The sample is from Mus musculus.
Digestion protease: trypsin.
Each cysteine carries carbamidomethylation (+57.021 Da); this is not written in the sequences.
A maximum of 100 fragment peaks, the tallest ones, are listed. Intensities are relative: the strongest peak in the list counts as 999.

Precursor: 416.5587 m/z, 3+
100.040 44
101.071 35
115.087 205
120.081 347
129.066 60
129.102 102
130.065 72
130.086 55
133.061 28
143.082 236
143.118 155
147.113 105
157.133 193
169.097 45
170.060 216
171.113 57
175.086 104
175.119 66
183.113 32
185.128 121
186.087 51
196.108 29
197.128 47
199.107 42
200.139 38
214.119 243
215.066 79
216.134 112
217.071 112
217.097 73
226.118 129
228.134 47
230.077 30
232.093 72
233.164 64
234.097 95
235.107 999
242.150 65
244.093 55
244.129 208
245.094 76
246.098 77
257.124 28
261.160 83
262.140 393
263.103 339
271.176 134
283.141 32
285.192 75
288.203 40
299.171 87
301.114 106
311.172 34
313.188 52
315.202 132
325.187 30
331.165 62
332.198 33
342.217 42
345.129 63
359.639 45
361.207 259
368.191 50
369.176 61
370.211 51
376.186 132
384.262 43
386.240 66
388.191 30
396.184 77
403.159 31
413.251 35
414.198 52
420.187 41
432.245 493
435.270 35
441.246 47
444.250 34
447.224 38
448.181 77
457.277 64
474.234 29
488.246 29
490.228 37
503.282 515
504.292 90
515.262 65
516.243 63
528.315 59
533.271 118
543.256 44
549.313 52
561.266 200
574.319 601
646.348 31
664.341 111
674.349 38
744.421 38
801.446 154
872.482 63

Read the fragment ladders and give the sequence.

A precursor at m/z 416.5587 with charge 3+ means a neutral mass of 1246.654 Da.

y series read C-terminus first; origin at water plus a proton (19.018):
y1 147.113: +128.095 = K
y2 262.140: +115.027 = tentatively D
y3 361.207: +99.067 = V
y4 432.245: +71.038 = A
y5 503.282: +71.037 = A
y6 574.319: +71.037 = A
y8 744.421: +170.102 = a gap consistent with A + V, or G + L/I
y9 801.446: +57.025 = G
y10 872.482: +71.036 = A
From the last y ion up to MH+: 375.18 = unidentified residues

Stepping through the b ions from the N-terminus, beginning from a proton (1.007):
b2 263.103: +262.096 = a gap consistent with D + F, or M + M
b3 376.186: +113.083 = L/I
b4 447.224: +71.038 = A
b? 561.266: +114.042 = tentatively N, or G + G
b? 674.349: +113.083 = L/I

Between the cleavages of b 561.266 and y 744.421, by the precursor mass: 57.02 = G

Putting the steps together: <gap 262.096>LAGGLAAAV<gap 115.027>K. This is not a full sequence. Read L as L or I.

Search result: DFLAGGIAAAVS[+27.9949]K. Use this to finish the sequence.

262.096: DF, 262.095 by calculation
115.027: S[+27.9949], 115.027 by calculation
Total: 1246.656 Da calculated, 1246.654 Da from the precursor.

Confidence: fairly confident
Ion assignments: 101.071 AG-CO internal; 115.087 AA-CO internal; 120.081 Imm-F; 129.066 AG internal; 129.102 y(1)-H2O; 130.086 y(1)-NH3; 143.082 AA internal; 143.118 GI-CO internal; 147.113 y(1); 157.133 LA-CO internal; 171.113 GI internal; 185.128 LA internal; 186.087 AGG internal; 214.119 AAA internal; 228.134 GGI internal; 233.164 FL-CO internal; 235.107 a(2); 242.150 LAG internal; 244.129 y(2)-H2O; 245.094 b(2)-H2O; 261.160 FL internal; 262.140 y(2); 263.103 b(2); 299.171 LAGG internal; 313.188 GIAA internal; 332.198 FLA internal; 361.207 y(3); 376.186 b(3); 432.245 y(4); 447.224 b(4); 503.282 y(5); 533.271 a(6); 543.256 b(6)-H2O; 561.266 b(6); 574.319 y(6); 674.349 b(7); 744.421 y(8); 801.446 y(9); 872.482 y(10)